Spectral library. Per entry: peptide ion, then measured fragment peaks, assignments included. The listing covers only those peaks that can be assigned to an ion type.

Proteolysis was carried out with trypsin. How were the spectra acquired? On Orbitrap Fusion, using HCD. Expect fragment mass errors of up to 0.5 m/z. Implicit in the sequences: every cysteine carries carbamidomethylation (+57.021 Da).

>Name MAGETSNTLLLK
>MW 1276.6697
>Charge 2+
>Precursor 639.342
129.10   408 = y1-H2O
147.16   329 = y1
175.09   764 = a2
185.15   127 = b2-H2O
203.09   489 = b2
243.16   125 = y2-NH3
260.18   373 = y2 or b3
373.30   173 = y3
389.12   180 = b4
472.24   122 = b5-H2O
559.24   217 = b6-H2O
630.28   232 = parent-H2O^2+
701.46   441 = y6
702.45   223 = y6 isotope
771.48   128 = y7-NH3
788.52   247 = y7
789.44   116 = y7 isotope
889.58   579 = y8
890.53   132 = y8 isotope
1018.54   173 = b10 or y9
1075.63   999 = y10
1076.63   293 = y10 isotope
1146.65   369 = y11
1147.61   126 = y11 isotope
ID confidence: 99%

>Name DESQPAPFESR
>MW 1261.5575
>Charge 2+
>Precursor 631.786
175.17   57 = y1
217.05   142 = a2
227.10   46 = b2-H2O
245.04   254 = b2
262.08   59 = y2
314.19   172 = b3-H2O
332.10   112 = b3
402.16   118 = y7^2+
442.13   99 = b4-H2O
460.12   45 = b4
622.84   82 = parent-H2O^2+
706.41   44 = y6
803.44   999 = y7
804.40   377 = y7 isotope
931.40   85 = y8
932.42   42 = y8 isotope
ID confidence: 99%

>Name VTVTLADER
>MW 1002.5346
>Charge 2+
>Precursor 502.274
157.08   51 = y1-H2O
173.09   598 = a2
175.06   139 = y1
183.11   311 = b2-H2O
201.15   535 = b2
282.17   180 = b3-H2O
300.18   51 = b3
304.12   524 = y2
383.23   89 = b4-H2O
419.22   93 = y3
472.25   102 = y4-H2O
490.21   349 = y4
491.22   81 = y4 isotope
603.32   411 = y5
604.36   123 = y5 isotope
700.29   42 = b7
704.37   999 = y6
705.42   413 = y6 isotope
803.46   815 = y7
804.51   466 = y7 isotope
904.45   243 = y8
905.47   160 = y8 isotope
ID confidence: 99%